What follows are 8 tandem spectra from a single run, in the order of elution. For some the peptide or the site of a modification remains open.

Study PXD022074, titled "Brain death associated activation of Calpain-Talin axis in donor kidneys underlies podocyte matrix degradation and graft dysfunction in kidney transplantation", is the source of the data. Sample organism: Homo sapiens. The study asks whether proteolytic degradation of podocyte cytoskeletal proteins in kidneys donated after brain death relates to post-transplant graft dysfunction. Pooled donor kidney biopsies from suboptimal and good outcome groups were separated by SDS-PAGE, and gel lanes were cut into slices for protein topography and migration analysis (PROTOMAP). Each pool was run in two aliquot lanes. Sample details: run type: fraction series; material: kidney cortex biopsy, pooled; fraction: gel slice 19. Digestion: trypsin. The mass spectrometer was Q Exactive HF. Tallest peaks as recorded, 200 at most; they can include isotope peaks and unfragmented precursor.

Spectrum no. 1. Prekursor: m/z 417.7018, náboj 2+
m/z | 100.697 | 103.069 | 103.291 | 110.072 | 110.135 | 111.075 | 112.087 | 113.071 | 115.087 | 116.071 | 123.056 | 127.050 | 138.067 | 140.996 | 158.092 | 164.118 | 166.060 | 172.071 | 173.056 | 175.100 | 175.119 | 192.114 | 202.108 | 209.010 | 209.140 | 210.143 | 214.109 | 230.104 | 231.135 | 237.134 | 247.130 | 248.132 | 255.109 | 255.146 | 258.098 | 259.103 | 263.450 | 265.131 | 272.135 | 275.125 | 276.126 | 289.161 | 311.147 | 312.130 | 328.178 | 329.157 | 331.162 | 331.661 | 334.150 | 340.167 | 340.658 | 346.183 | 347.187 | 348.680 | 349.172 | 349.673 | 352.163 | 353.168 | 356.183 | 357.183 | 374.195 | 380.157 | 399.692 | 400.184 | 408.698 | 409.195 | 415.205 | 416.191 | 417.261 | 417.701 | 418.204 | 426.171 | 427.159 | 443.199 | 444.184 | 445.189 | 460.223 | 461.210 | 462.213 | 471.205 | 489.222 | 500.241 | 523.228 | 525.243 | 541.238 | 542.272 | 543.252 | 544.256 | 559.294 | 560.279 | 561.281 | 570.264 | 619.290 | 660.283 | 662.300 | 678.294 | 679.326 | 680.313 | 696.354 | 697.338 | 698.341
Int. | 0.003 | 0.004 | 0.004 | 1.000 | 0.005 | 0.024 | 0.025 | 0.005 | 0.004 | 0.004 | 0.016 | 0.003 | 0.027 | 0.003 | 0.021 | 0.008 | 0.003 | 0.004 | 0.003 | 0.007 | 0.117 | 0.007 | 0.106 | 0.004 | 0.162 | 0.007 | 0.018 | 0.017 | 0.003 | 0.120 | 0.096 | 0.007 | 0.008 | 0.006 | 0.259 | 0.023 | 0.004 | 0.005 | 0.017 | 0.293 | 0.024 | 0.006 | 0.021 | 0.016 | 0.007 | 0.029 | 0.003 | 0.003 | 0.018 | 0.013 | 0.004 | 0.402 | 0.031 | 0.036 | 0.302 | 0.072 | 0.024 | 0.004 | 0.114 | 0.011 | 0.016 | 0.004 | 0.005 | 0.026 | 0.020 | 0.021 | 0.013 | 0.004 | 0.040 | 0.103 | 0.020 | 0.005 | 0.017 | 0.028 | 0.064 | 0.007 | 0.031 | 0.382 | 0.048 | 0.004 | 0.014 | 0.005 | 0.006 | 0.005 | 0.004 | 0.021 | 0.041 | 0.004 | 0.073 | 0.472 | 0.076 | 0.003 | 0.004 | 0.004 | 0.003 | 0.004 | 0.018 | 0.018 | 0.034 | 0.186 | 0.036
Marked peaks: {"175.119": "y1 +R", "289.161": "y2 +N", "346.183": "y3 +G", "461.210": "y4 +N(+0.98)", "560.279": "y5 +V", "697.338": "y6 +H", "349.172": "y6²⁺", "275.125": "b2 +HH", "374.195": "b3 +V", "489.222": "b4 +N(+0.98)", "660.283": "b6 +GN", "158.092": "y1-NH3", "272.135": "y2-NH3", "329.157": "y3-NH3", "443.199": "y4-H2O", "444.184": "y4-NH3", "543.252": "y5-NH3", "680.313": "y6-NH3", "340.658": "y6-NH3²⁺", "356.183": "b3-H2O", "471.205": "b4-H2O", "247.130": "a2", "408.698": "precursor-H2O²⁺", "417.701": "precursor²⁺", "172.071": "internal GN", "173.056": "internal N(+0.98)G", "209.140": "internal HV-CO", "237.134": "internal HV", "352.163": "internal HVN(+0.98)", "110.072": "H immonium", "112.087": "R-NH3 immonium", "111.075": "H immonium isotope", "210.143": "internal HV-CO isotope", "248.132": "a2 isotope", "276.126": "b2 isotope", "347.187": "y3 isotope", "349.673": "y6²⁺ isotope", "353.168": "internal HVN(+0.98) isotope", "357.183": "b3-H2O isotope", "418.204": "precursor²⁺ isotope", "445.189": "y4-NH3 isotope", "462.213": "y4 isotope", "544.256": "y5-NH3 isotope", "561.281": "y5 isotope", "698.341": "y6 isotope"}
Top candidate: HHVN(+0.98)GNR (probable)
Modifications: deamidation on N4; Theoretical neutral mass: 833.3892 Da; Cleavages seen: 6 of 6

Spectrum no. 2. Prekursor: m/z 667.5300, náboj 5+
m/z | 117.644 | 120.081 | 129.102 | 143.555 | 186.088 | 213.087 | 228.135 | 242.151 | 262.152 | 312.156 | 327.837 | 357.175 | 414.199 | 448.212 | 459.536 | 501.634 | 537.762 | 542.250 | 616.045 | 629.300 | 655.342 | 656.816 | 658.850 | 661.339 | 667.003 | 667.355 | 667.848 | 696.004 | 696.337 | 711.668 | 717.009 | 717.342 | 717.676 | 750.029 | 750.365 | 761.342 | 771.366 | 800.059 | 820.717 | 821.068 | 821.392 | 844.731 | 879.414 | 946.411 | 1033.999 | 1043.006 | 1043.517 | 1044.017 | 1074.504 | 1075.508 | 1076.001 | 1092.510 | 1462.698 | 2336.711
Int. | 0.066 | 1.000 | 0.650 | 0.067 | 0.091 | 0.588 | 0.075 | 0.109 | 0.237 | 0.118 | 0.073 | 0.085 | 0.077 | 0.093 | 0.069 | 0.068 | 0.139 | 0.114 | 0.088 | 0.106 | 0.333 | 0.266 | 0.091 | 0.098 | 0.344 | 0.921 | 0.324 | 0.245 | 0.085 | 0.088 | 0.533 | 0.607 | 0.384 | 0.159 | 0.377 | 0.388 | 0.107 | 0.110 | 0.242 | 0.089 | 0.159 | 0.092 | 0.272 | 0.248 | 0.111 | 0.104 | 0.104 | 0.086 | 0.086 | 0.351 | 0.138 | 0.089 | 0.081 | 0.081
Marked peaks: {"262.152": "y2 +SR", "448.212": "y4 +GE", "761.342": "y7 +PSE", "946.411": "y9 +GQ", "1074.504": "y10 +K", "537.762": "y10²⁺", "656.816": "y12²⁺ +HT", "717.009": "y19³⁺", "750.029": "y20³⁺ +V", "820.717": "y22³⁺ +PD", "1092.510": "y30³⁺", "186.088": "b3 +GGA", "414.199": "b5 +EV", "542.250": "b6 +Q", "655.342": "b7 +I", "1462.698": "b28-H2O²⁺", "213.087": "internal PD", "228.135": "internal VQ", "242.151": "internal QI", "312.156": "internal PDV", "357.175": "internal EVQ", "120.081": "F immonium", "717.342": "y19³⁺ isotope", "717.676": "y19³⁺ 2nd isotope", "750.365": "y20³⁺ isotope", "1075.508": "y10 isotope"}
Top candidate: GGAEVQIFAPDVPQM(+15.99)HVIDHTKGQPSEGESR with an M+1 precursor (possible); GGAEVQIFAPDVPQ(+0.98)M(+15.99)HVIDHTKGQPSEGESR (unlikely)
The 1 Da shift has two readings: isotope or deamidation.

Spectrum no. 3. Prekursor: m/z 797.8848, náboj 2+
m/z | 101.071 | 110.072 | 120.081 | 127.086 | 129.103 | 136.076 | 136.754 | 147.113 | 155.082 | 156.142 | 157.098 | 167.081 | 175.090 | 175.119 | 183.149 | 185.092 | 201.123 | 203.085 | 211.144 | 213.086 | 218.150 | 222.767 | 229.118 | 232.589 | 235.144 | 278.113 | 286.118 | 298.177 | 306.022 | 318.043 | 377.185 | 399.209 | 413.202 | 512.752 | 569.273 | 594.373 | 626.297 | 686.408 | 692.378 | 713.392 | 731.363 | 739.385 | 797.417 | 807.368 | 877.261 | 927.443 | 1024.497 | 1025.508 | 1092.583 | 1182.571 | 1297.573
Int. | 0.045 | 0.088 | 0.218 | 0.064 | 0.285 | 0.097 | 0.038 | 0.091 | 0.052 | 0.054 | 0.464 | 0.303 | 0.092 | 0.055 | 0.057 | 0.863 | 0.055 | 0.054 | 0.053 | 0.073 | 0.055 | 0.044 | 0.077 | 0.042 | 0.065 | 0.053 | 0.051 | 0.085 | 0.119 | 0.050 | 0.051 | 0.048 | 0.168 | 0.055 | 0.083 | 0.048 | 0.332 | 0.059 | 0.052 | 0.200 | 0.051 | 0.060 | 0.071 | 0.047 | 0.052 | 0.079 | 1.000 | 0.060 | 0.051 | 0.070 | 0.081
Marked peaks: {"147.113": "y1 +K", "218.150": "y2 +A", "569.273": "y5 +YGM", "626.297": "y6 +G", "739.385": "y7 +I", "927.443": "y9 +GM", "1024.497": "y10 +P", "512.752": "y10²⁺", "1182.571": "y12 +GT", "185.092": "b2 +(+42.01)-AA", "298.177": "b3 +L", "413.202": "b4 +D", "129.103": "y1-H2O", "201.123": "y2-NH3", "167.081": "b2-H2O", "157.098": "a2", "127.086": "internal PG-CO", "155.082": "internal PG", "175.090": "internal MA-CO", "203.085": "internal MA", "229.118": "internal LD", "278.113": "internal GYG", "399.209": "internal PGMI", "136.076": "Y immonium", "1025.508": "y10 isotope"}
Top candidate: (+42.01)-AALDGTPGMIGYGMAK (probable)
Modifications: acetylation on the N-terminus; Theoretical neutral mass: 1593.7531 Da; Cleavages seen: 10 of 15

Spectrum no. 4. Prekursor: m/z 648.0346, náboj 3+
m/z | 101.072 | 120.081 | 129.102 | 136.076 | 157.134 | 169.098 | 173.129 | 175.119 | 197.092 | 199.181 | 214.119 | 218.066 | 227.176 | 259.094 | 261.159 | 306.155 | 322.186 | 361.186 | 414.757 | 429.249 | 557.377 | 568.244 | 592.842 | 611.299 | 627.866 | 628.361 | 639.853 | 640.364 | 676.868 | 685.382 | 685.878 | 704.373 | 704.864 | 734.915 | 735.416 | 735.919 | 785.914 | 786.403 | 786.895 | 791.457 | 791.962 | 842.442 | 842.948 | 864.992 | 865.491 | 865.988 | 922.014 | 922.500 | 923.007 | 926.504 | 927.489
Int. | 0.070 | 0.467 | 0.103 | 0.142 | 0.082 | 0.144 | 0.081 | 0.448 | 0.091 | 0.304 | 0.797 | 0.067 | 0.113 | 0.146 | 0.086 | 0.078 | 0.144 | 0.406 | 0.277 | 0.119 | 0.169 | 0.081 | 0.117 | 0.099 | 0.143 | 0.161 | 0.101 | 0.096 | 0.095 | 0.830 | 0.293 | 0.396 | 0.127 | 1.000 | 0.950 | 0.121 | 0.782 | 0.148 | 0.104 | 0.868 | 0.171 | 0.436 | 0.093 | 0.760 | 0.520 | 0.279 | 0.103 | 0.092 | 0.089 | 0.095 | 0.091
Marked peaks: {"175.119": "y1 +R", "557.377": "y5", "414.757": "y7²⁺ +RD", "592.842": "y11²⁺", "628.361": "y12²⁺ +A", "685.382": "y13²⁺ +N", "734.915": "y14²⁺ +V", "791.457": "y15²⁺ +L", "864.992": "y16²⁺ +F", "922.014": "y17²⁺ +N", "214.119": "b2 +VN", "361.186": "b3 +F", "926.504": "y8-NH3", "676.868": "y13-NH3²⁺", "197.092": "b2-NH3", "199.181": "internal LL-CO", "227.176": "internal LL", "261.159": "internal FL", "120.081": "F immonium", "685.878": "y13²⁺ isotope", "735.416": "y14²⁺ isotope", "735.919": "y14²⁺ 2nd isotope", "791.962": "y15²⁺ isotope", "865.491": "y16²⁺ isotope", "865.988": "y16²⁺ 2nd isotope"}
Top candidate: VNFLVNAAGIN(+0.98)RDGLLVR (probable)
Modifications: deamidation on N11; Theoretical neutral mass: 1941.0796 Da; Cleavages seen: 10 of 17

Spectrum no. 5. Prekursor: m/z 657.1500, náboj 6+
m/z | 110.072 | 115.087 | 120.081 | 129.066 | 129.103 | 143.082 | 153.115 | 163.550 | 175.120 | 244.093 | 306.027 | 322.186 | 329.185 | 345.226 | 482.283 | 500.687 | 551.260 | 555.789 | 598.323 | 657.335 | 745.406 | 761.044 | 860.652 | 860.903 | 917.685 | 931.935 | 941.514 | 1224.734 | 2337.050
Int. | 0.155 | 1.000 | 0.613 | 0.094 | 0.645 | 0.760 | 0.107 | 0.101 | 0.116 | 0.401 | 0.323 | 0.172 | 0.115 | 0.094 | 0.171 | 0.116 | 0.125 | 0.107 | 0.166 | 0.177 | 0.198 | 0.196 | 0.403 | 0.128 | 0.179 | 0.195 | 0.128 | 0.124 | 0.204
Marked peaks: {"175.120": "y1 +R", "345.226": "y3 +LG", "482.283": "y4 +H", "555.789": "y9²⁺", "143.082": "b2 +AA", "2337.050": "b23", "115.087": "a2", "129.066": "internal AG", "244.093": "internal AGD", "322.186": "internal HLA", "110.072": "H immonium", "120.081": "F immonium"}
Top candidate: AAAGDLGGDHLAFSC(+57.02)DVAKEHDVQNTFEELEKHLGR with an M+1 precursor (possible); AAAGDLGGDHLAFSC(+57.02)DVAKEHDVQN(+0.98)TFEELEKHLGR (unlikely)
The 1 Da shift has two readings: isotope or deamidation.

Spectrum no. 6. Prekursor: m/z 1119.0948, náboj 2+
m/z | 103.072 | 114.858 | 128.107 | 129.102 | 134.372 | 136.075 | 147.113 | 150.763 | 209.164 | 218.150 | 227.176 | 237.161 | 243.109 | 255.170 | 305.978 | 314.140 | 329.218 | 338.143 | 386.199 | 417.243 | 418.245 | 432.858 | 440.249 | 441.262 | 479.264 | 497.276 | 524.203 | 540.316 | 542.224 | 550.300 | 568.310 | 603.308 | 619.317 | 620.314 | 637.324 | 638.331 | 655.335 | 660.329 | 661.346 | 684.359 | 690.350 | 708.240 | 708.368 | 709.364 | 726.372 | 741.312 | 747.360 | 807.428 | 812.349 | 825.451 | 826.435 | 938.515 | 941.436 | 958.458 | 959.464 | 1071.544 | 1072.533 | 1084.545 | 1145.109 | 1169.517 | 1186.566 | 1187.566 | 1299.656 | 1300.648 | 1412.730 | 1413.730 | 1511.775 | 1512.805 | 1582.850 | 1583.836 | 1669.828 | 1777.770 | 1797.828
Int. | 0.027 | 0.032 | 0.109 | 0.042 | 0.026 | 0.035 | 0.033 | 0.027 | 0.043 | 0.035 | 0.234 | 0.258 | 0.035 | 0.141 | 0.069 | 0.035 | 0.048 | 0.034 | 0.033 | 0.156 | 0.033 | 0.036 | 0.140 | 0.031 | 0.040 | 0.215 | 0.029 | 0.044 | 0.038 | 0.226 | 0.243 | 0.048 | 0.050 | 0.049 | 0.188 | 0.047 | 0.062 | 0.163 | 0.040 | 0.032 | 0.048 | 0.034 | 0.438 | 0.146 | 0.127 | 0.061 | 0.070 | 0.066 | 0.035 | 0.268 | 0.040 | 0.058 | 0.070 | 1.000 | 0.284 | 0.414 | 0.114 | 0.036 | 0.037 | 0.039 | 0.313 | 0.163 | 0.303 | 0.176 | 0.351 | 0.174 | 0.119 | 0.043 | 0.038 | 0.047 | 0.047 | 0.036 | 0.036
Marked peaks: {"147.113": "y1 +K", "218.150": "y2 +A", "417.243": "y4 +AQ", "603.308": "y6 +GE", "660.329": "y7 +G", "747.360": "y8 +S", "958.458": "y10 +PN", "1071.544": "y11 +L", "1186.566": "y12 +D", "1299.656": "y13 +L", "1412.730": "y14 +L", "1582.850": "y16 +AV", "255.170": "b2 +(+42.01)-LV", "440.249": "b4 +GQ", "497.276": "b5 +G", "568.310": "b6 +A", "655.335": "b7 +S", "726.372": "b8 +A", "825.451": "b9 +V", "938.515": "b10 +L", "129.102": "y1-H2O", "941.436": "y10-NH3", "826.435": "y17-H2O²⁺", "237.161": "b2-H2O", "479.264": "b5-H2O", "550.300": "b6-H2O", "637.324": "b7-H2O", "708.368": "b8-H2O", "807.428": "b9-H2O", "128.107": "a1", "227.176": "a2", "540.316": "a6", "243.109": "internal GQG", "418.245": "y4 isotope", "638.331": "b7-H2O isotope", "959.464": "y10 isotope", "1187.566": "y12 isotope", "1300.648": "y13 isotope", "1413.730": "y14 isotope"}
Top candidate: (+42.01)-LVGQGASAVLLDLPNSGGEAQAK (probable)
Modifications: acetylation on the N-terminus; Theoretical neutral mass: 2236.1699 Da; Cleavages seen: 17 of 22

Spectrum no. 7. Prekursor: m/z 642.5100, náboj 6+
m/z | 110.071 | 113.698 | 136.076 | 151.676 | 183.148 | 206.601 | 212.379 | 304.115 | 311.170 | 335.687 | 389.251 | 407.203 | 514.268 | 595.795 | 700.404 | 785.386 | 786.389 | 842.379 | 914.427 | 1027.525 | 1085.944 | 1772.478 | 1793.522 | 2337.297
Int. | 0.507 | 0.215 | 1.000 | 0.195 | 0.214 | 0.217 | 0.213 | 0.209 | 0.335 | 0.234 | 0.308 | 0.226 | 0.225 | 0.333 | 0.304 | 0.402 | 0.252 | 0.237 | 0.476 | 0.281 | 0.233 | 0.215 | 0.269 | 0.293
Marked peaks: {"389.251": "y3 +TLR", "335.687": "y6²⁺ +SGH", "785.386": "y7 +D", "914.427": "y8 +E", "1027.525": "y9 +L", "514.268": "y9²⁺", "595.795": "y10²⁺ +Y", "700.404": "b14-H2O²⁺", "110.071": "H immonium", "136.076": "Y immonium", "786.389": "y7 isotope"}
Top candidate: QGGLGPIRIPLLSDLTHQISKDYGVYLEDSGHTLR with an M+1 precursor (possible); Q(+0.98)GGLGPIRIPLLSDLTHQISKDYGVYLEDSGHTLR (unlikely)
The 1 Da shift has two readings: isotope or deamidation.

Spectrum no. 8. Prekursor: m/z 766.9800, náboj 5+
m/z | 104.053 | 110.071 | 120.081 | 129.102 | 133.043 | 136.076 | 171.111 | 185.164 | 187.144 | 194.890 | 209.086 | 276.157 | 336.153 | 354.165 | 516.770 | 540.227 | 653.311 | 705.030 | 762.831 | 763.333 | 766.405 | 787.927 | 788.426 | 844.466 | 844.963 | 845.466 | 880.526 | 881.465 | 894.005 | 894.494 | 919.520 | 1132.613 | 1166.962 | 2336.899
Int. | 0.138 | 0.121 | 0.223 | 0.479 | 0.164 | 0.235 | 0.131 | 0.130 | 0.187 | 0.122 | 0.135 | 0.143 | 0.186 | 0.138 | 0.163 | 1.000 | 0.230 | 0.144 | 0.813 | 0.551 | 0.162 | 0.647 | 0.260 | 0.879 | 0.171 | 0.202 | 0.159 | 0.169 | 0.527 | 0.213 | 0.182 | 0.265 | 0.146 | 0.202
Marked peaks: {"1132.613": "y10", "787.927": "y14²⁺", "844.466": "y15²⁺ +L", "894.005": "y16²⁺ +V", "762.831": "b13²⁺", "129.102": "y1-H2O", "187.144": "a2", "171.111": "internal GI", "104.053": "M immonium", "110.071": "H immonium", "133.043": "C(cam) immonium", "763.333": "b13²⁺ isotope", "788.426": "y14²⁺ isotope", "844.963": "y15²⁺ isotope", "845.466": "y15²⁺ 2nd isotope"}
Top candidate: ITNDC(+57.02)PEHLESIDVMC(+57.02)QVLTDLIDEEVKSGIKK with an M+2 precursor (possible)